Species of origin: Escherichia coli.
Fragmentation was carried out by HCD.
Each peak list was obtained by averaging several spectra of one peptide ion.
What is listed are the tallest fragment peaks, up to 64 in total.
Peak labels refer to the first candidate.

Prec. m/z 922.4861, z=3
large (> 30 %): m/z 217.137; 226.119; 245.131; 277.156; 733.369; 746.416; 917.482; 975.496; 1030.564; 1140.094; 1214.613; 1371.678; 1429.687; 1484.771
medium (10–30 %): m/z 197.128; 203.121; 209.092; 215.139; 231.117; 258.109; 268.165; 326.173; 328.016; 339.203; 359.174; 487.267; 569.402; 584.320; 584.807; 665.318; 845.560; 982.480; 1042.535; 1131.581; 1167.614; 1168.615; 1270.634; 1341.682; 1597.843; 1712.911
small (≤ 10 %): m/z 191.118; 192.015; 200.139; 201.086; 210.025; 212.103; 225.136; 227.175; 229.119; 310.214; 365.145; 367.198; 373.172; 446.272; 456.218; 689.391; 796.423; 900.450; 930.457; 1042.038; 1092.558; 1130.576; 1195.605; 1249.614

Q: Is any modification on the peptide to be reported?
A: No, none to report.

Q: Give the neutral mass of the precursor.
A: By the relation M = (m/z − 1.00728) × 3, M is 2764.436 Da.

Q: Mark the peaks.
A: y4 at 446.272; y7 at 689.391; y8 at 746.416; y10 at 917.482; y11 at 1030.564; y12 at 1167.614; y13 at 1270.634; y14 at 1371.678; y15 at 1484.771; y16 at 1597.843; y20++ at 1042.038; y22++ at 1140.094; b2 at 245.131; b3 at 359.174; b4 at 487.267; b5 at 584.320; b10 at 1168.615; b10++ at 584.807; y10-NH3 at 900.450; y22-NH3++ at 1131.581; b23-NH3++ at 1195.605; a2 at 217.137; internal PV at 197.128; internal IT at 215.139; internal II at 227.175; internal VE at 229.119; internal PVE at 326.173; y20++ iso1 at 1042.535

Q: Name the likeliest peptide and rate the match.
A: MLNKPVEELNIITCHLGNGGSVSAIR
Assignment confidence: confident, 99%